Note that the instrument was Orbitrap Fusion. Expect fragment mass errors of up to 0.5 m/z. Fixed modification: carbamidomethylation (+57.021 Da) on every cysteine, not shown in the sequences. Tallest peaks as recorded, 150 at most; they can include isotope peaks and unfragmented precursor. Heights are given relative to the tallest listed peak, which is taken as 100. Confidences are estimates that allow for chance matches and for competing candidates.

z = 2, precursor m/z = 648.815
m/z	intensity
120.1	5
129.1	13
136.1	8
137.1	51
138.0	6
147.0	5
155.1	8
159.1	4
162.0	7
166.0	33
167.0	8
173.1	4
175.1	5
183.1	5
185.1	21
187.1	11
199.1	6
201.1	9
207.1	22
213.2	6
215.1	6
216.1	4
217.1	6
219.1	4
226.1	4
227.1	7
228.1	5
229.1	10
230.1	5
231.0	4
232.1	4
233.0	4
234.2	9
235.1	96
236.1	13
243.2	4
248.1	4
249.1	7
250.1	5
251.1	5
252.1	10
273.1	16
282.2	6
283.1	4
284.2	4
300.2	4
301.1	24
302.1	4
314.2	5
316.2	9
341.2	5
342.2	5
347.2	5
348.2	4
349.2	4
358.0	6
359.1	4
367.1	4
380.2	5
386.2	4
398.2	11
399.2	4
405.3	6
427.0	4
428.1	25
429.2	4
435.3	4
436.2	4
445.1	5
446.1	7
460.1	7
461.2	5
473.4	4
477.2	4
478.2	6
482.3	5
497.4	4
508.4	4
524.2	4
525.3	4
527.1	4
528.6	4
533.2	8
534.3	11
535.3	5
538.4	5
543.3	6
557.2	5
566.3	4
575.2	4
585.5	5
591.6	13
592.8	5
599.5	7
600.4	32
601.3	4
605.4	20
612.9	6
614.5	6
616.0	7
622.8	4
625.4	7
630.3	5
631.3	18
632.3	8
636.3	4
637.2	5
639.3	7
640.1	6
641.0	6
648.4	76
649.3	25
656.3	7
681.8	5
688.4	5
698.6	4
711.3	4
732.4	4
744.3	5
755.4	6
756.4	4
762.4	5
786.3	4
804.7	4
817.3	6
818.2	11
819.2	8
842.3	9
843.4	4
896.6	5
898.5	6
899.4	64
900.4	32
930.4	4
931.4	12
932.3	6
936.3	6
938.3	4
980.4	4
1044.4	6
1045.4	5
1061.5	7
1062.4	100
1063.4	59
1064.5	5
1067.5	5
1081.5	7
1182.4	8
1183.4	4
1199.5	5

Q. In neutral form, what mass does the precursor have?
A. Applying (m/z − 1.00728) × 2 yields 1295.615 Da.

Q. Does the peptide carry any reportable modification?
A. Reportable modification: yes; a heavy SILAC label on R11.

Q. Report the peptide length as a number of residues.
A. 11 residues.

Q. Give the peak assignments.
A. 136.1 Imm-Y, 185.1 y1, 207.1 a2, 217.1 b2-H2O, 235.1 b2, 314.2 y2, 380.2 b3-H2O, 398.2 b3, 428.1 y3, 429.2 y3 isotope, 524.2 b5-H2O, 543.3 y4, 600.4 y10^2, 656.3 y5, 755.4 y6, 756.4 y6 isotope, 842.3 y7, 843.4 y7 isotope, 899.4 y8, 900.4 y8 isotope, 1044.4 y9-H2O, 1062.4 y9, 1063.4 y9 isotope

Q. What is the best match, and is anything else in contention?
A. PHYGSVLDNER[Label:13C(6)15N(4)] (prob. 0.99)